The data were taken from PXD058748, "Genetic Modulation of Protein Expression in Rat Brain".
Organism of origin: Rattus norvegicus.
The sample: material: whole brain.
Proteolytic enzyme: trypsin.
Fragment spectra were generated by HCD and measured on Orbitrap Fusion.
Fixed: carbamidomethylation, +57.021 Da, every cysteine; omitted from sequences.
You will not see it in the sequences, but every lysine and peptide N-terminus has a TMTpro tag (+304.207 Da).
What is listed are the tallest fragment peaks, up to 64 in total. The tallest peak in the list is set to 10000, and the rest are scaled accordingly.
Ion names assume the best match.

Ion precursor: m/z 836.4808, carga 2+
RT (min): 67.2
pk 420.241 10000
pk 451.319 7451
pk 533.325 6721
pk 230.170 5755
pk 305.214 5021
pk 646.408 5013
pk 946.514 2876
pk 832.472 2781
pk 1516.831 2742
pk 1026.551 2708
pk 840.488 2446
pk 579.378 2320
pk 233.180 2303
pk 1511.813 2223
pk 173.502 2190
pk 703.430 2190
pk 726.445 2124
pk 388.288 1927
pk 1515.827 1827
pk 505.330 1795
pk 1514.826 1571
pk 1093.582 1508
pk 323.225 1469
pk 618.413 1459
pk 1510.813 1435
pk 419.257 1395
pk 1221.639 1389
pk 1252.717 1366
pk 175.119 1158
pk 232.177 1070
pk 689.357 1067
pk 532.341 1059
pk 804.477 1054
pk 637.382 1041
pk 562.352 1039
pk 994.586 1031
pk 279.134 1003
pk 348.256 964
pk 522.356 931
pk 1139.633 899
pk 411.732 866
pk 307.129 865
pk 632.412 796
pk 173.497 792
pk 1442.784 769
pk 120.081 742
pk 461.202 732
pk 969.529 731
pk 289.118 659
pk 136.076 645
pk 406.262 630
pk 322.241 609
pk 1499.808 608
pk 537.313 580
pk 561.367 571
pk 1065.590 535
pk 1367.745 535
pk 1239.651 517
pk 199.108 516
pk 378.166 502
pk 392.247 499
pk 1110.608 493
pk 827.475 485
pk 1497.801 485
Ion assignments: 451.319 = y1, 579.378 = y2, 726.445 = y3, 840.488 = y4, 969.529 = y5, 1026.551 = y6, 1139.633 = y7, 1252.717 = y8, 420.241 = b1, 533.325 = b2, 646.408 = b3, 703.430 = b4, 832.472 = b5, 946.514 = b6, 1093.582 = b7, 1221.639 = b8, 561.367 = y2-H2O, 562.352 = y2-NH3, 392.247 = a1, 505.330 = a2, 618.413 = a3, 804.477 = a5, 1065.590 = a7, 827.475 = p-H2O++, 120.081 = immonium F, 305.214 = intact tag
Possible identities:
#1 DLLGENFQK, 0.99
PTMs: only the fixed ones
Molecular formula: C63[13C]14H124N14[15N]4O22
Matched intensity: 59%
Backbone bonds with an ion: 8 of 8
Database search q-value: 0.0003
From protein: RING-type E3 ubiquitin transferase (Zfp598, D3ZR64)
Location: 802-810
Species: Rattus norvegicus